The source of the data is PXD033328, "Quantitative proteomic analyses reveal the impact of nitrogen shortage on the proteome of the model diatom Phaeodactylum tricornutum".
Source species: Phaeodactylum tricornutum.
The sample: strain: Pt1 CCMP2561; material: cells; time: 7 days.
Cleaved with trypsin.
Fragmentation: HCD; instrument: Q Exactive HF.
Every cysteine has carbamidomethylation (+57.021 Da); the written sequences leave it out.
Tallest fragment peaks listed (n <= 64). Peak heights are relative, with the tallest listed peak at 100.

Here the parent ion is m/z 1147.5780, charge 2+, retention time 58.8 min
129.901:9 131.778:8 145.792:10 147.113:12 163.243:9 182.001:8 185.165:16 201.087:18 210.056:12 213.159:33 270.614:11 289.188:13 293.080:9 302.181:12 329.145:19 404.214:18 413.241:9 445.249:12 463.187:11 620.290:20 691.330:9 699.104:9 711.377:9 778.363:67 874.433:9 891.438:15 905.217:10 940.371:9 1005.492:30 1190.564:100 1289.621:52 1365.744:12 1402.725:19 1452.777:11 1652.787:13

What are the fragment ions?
{"147.11": "y1+", "185.17": "a2+", "201.09": "internal AE", "213.16": "b2+", "289.19": "y3+", "329.15": "internal AEQ", "404.21": "y4+", "413.24": "b4+", "620.29": "y6+", "691.33": "y7+", "711.38": "b7-H2O+", "778.36": "y8+", "874.43": "b8-H2O+", "891.44": "y9+", "1005.49": "y10+", "1190.56": "y12+", "1289.62": "y13+", "1402.73": "y14+", "1652.79": "y16+"}

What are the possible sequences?
LVAEQTSYLVGQNISATDDAAK
Reliability: 0.99

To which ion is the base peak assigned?
m/z 1190.564, ion y12+, the last 12 residues (GQNISATDDAAK), charge 1+.